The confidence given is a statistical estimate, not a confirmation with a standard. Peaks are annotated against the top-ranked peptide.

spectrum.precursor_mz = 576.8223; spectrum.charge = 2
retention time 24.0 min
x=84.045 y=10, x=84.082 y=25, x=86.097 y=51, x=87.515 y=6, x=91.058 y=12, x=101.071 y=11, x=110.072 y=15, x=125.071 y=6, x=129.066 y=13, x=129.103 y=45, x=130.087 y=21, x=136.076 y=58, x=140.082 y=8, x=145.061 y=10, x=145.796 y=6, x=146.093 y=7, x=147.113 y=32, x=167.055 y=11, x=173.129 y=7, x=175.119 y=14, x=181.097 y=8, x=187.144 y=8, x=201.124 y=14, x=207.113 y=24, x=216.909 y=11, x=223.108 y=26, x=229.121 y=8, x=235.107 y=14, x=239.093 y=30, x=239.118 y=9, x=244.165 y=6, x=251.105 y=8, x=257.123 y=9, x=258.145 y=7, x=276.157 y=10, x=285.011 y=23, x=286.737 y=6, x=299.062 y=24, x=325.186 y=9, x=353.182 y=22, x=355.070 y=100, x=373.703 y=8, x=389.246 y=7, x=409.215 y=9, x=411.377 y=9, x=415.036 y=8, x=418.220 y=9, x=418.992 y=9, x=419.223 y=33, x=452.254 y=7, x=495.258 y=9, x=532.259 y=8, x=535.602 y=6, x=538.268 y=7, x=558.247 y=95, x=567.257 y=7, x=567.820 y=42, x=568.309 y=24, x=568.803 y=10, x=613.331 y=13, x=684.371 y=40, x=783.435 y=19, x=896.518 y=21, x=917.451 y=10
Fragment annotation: L/I immonium 86.10, y1-H2O+ 129.10, precursor-H2O++ 567.82, y6+ 684.37, y1+ 147.11, K-NH3 immonium 84.08, precursor-NH3++ 568.31, b3-NH3+ 353.18, y8+ 896.52, y1-NH3+ 130.09, y7+ 783.44, H immonium 110.07, y5+ 613.33, a1+ 101.07, E-H2O immonium 84.05, y2+ 276.16, b2+ 257.12, b2-H2O+ 239.12, b9-NH3++ 495.26, b7-H2O++ 373.70, b4-NH3+ 452.25, y2-H2O+ 258.15, y3+ 389.25
Peptide call: QQLVASHLEK [99%]
Error: +0.2 ppm | Bond coverage: 7 of 9 | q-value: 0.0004 | Protein: Dynactin subunit 2 (Dctn2, Q99KJ8) | Protein's organism: Mus musculus | Precursor neutral mass: 1151.630 Da

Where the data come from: The origin of the sample is Mus musculus. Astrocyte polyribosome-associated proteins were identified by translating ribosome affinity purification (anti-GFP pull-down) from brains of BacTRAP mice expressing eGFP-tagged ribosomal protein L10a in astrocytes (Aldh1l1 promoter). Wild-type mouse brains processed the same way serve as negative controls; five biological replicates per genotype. Enzymatic digestion was performed using trypsin. Fragment spectra were generated by HCD and measured on Q Exactive HF.